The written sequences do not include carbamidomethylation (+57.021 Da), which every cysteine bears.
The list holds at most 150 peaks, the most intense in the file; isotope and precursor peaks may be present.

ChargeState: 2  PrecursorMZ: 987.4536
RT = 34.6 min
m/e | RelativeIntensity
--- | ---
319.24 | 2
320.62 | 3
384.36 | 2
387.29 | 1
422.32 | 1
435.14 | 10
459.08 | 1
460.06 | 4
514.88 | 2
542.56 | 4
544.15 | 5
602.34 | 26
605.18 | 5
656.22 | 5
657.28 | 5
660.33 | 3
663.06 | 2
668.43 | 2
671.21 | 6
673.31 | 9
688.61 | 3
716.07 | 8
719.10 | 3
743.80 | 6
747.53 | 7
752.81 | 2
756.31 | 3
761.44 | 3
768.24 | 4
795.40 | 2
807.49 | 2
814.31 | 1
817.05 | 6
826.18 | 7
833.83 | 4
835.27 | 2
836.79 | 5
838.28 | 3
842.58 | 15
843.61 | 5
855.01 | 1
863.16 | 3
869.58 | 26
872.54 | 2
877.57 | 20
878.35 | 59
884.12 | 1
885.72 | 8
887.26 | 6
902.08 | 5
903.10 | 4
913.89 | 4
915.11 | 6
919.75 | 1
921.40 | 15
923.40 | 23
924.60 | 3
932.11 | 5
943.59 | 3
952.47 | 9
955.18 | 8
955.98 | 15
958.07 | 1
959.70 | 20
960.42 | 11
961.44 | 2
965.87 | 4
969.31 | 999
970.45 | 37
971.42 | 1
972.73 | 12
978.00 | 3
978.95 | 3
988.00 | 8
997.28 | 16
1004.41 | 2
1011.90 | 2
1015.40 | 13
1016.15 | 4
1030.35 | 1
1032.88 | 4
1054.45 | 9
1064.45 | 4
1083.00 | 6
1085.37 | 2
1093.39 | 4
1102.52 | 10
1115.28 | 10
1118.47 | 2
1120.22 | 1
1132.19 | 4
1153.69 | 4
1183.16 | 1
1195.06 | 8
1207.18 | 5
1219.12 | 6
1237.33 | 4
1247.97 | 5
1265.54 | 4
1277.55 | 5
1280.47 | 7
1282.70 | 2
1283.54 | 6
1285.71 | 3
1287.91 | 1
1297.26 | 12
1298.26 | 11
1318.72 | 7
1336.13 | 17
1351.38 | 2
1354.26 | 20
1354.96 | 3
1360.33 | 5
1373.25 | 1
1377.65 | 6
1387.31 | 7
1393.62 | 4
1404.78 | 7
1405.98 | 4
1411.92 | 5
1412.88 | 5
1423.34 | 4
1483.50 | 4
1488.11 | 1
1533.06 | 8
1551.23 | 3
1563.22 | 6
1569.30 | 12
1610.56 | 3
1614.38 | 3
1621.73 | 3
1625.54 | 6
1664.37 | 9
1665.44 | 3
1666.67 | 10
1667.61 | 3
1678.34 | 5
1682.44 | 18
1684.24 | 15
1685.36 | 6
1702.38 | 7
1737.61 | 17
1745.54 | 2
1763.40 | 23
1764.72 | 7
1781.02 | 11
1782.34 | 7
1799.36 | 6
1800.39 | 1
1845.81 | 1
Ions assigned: y15-H2O++ = 878.35
Interpretation: SIYIQADAAACFGDRCR
Conf.: 60%
Other candidates: none of these, 40%
Neutral mass: 1972.893 Da

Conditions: The enzyme used for digestion was trypsin. Note that the data were acquired on LTQ Orbitrap with CID fragmentation. Low-resolution MS/MS; allow 0.5 m/z on fragment masses.